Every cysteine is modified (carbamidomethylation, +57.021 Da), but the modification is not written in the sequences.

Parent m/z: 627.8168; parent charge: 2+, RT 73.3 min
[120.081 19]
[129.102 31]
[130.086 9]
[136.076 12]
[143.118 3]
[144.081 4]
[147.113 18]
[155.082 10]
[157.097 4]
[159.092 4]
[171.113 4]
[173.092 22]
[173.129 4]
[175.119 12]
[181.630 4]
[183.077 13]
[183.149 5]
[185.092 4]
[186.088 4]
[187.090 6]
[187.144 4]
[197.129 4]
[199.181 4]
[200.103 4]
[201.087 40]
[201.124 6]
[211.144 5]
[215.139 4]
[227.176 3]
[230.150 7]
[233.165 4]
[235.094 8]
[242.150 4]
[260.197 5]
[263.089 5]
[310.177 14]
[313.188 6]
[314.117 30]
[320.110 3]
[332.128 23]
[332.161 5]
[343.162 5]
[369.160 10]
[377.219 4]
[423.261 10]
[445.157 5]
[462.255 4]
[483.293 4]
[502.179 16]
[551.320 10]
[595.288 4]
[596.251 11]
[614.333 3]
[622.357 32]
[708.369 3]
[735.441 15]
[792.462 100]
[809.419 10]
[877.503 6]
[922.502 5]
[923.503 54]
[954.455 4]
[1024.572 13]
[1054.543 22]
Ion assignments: 792.462 = y7 | 923.503 = y8 | 201.087 = b2 | 622.357 = y5 | 129.102 = y1-H2O | 314.117 = b3-H2O | 332.128 = b3 | 173.092 = a2 | 1054.543 = y9 | 147.113 = y1 | 502.179 = b5-H2O | 735.441 = y6 | 310.177 = y2 | 183.077 = b2-H2O | 136.076 = Imm-Y | 551.320 = y4 | 423.261 = y3 | 130.086 = y1-NH3 | 235.094 = MM-CO internal | 313.188 = LAQ internal | 445.157 = b4-H2O | 263.089 = MM internal | 242.150 = QI internal | 200.103 = AQ internal | 462.255 = y8²⁺ | 171.113 = GL internal | 143.118 = GL-CO internal | 320.110 = MMG internal
Putative peptide: EAMMGLAQIYK (0.50) / EAMMGLAQLYK (0.50)
These differ only by I and L, which have the same mass.
Measured neutral mass: 1253.619 Da

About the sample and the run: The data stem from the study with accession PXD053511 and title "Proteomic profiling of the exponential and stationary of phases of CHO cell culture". Origin (species): Cricetulus griseus. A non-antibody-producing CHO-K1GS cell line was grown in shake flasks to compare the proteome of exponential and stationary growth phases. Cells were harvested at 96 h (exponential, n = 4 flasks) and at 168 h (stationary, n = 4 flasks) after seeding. Conditions of this sample: strain: CHO-K1GS (non-antibody producing); material: cell pellet; medium: CD FortiCHO with 4 mM L-glutamine; treatment: cycloheximide before harvest; dose: 100 µg/ml for 5 min; time: 96 h (exponential phase). enzyme=trypsin. Fragmentation by HCD; spectra measured on Orbitrap Eclipse.